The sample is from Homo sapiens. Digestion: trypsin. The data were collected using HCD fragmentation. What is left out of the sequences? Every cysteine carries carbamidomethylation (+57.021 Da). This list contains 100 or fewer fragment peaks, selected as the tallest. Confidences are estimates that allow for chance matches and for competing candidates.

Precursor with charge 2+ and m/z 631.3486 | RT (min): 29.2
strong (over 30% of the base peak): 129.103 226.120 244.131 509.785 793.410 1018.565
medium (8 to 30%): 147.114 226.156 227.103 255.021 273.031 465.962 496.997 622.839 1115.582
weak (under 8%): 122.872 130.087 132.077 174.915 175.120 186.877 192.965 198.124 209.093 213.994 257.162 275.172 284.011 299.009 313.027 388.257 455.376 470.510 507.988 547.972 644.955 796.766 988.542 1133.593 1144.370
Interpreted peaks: 147.114 -> y1 +K, 275.172 -> y2 +Q, 388.257 -> y3 +L, 793.410 -> y6 +FEE, 1018.565 -> y8 +PK, 509.785 -> y8^2, 1133.593 -> y9 +D, 244.131 -> b2 +KD, 1115.582 -> b9, 129.103 -> y1-H2O, 130.087 -> y1-NH3, 257.162 -> y2-H2O, 226.120 -> b2-H2O, 227.103 -> b2-NH3, 622.839 -> precursor-NH3^2, 226.156 -> internal-PK
Peptide: KDPKFEELQK, confident
Mods: none
Formula: C57H92N14O18
Error: +8.9 ppm
Share of listed intensity explained: 75%
Bonds covered: 6 of 9
Protein match: Gamma-parvin (PARVG, Q9HBI0)
Residues: 39-48
Species: Homo sapiens